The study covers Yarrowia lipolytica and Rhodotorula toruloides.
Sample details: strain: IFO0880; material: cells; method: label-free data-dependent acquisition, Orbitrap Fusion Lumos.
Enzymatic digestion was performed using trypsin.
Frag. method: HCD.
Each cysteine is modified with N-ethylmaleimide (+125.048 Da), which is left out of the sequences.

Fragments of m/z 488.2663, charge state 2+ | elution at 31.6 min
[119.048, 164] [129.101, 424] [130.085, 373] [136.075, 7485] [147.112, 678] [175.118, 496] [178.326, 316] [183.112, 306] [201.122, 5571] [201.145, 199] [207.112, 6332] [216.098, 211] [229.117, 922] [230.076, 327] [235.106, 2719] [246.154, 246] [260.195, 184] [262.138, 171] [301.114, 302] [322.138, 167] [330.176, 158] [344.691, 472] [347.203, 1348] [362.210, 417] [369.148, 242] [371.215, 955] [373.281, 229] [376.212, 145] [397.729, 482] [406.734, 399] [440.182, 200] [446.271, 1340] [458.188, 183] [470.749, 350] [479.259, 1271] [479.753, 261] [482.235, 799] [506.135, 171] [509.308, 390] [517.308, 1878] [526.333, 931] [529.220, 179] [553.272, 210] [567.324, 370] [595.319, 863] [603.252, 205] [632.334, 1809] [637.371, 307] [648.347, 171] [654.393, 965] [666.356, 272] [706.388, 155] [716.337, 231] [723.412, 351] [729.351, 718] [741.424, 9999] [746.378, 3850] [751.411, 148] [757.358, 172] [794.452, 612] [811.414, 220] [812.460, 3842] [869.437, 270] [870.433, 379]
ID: YASQH(+15.99)LIK 45%; YASQH(+15.99)LLK 45%
Neutral mass: 974.518 Da
Identified fragments for the first candidate:
m/z 129.101: y1-H2O
m/z 130.085: y1-NH3
m/z 136.075: imm(Y)
m/z 147.112: y1
m/z 207.112: a2
m/z 216.098: int SQ
m/z 235.106: b2
m/z 260.195: y2
m/z 322.138: b3
m/z 362.210: y6-H2O(2+)
m/z 369.148: int SQH(+15.99)
m/z 371.215: y6(2+)
m/z 373.281: y3
m/z 397.729: y7-H2O(2+)
m/z 406.734: y7(2+)
m/z 479.259: precursor-H2O(2+)
m/z 479.753: precursor-NH3(2+)
m/z 482.235: int SQH(+15.99)L
m/z 509.308: y4-NH3
m/z 526.333: y4
m/z 603.252: b5
m/z 637.371: y5-NH3
m/z 654.393: y5
m/z 716.337: b6
m/z 723.412: y6-H2O
m/z 741.424: y6
m/z 794.452: y7-H2O
m/z 811.414: b7-H2O
m/z 812.460: y7